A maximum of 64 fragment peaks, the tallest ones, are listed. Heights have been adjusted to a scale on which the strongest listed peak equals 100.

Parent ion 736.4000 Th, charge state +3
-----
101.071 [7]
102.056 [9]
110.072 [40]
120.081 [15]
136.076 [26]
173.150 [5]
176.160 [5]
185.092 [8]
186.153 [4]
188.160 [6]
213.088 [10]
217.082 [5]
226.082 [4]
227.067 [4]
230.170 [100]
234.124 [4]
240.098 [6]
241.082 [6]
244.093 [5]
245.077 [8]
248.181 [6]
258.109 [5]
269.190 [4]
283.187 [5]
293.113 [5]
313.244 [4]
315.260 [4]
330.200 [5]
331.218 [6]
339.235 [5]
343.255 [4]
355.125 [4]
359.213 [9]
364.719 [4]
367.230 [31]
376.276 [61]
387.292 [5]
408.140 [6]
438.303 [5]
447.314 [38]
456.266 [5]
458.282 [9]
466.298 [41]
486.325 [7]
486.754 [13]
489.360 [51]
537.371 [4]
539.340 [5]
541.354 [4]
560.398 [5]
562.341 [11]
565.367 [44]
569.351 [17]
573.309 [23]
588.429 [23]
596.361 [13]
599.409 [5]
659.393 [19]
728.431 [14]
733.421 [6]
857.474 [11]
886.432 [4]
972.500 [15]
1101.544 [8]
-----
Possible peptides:
1. [TMT6plex]-HVVYEDEQENFVLK[TMT6plex] | firm
Molecular formula: C95[13C]8H157N21[15N]2O30
Theoretical neutral mass: 2206.1676 Da
Mass error: +4.8 ppm
Bond coverage: 10 of 13
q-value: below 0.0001
Taxon: Mus musculus
Observed mass: 2206.178 Da
Peak labels: y1 +K[TMT6plex] at 376.28; y2 +L at 489.36; y3 +V at 588.43; b1 +[TMT6plex]-H at 367.23; b2 +V at 466.30; b3 +V at 565.37; b3^2+ at 283.19; b4 +Y at 728.43; b4^2+ at 364.72; b5 +E at 857.47; b6 +D at 972.50; b6^2+ at 486.75; b7 +E at 1101.54; a1 at 339.24; a2 at 438.30; a3 at 537.37; internal ED-28 at 217.08; internal EN-18 at 226.08; internal ED-18 at 227.07; internal EQ-18 at 240.10; internal EN at 244.09; internal ED at 245.08; internal EQ at 258.11; internal YE at 293.11; internal YED at 408.14; imm. Q at 101.07; imm. E at 102.06; imm. H at 110.07; imm. F at 120.08; imm. Y at 136.08; tag ion at 230.17

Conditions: Organism of origin: Mus musculus. Recorded for this sample: material: skeletal muscle. Peptides were generated by digestion with trypsin. Analysis was carried out on Q Exactive HF.